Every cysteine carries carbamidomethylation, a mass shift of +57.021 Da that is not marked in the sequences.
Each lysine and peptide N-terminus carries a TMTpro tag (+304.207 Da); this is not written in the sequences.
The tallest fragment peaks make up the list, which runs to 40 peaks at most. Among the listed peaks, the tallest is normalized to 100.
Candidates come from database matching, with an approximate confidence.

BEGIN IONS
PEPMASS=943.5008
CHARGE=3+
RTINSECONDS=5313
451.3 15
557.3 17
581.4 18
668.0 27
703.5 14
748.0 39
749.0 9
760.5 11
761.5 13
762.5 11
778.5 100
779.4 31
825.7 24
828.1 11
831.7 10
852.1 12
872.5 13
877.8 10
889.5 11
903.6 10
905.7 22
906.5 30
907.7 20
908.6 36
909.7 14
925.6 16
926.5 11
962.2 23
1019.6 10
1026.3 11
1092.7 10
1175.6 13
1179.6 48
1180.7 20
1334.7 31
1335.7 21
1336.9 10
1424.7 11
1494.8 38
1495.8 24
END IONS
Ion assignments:
451.3	y1
668.0	y9++
703.5	y10++ or b10-H2O++
748.0	b11++
761.5	b4
778.5	y4
779.4	y4 iso1
825.7	y12++
889.5	y5-NH3
905.7	b14++
906.5	y5
907.7	y5 iso1
962.2	b15++
1019.6	y6
1026.3	b16++
1179.6	b8
1180.7	b8 iso1
1334.7	y9
1335.7	y9 iso1
1494.8	b11
1495.8	b11 iso1
Leading candidate: N(+0.98)EIVTETSPFAPAFLQPDDK
Estimated probability: 80%
Observed mass: 2827.481 Da

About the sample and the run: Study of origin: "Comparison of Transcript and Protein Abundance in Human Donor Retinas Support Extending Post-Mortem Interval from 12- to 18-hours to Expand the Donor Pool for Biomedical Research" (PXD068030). This sample is of Homo sapiens origin. Cleaved with trypsin. Instrument and fragmentation method: Orbitrap Eclipse, CID. Expect fragment mass errors of up to 0.5 m/z.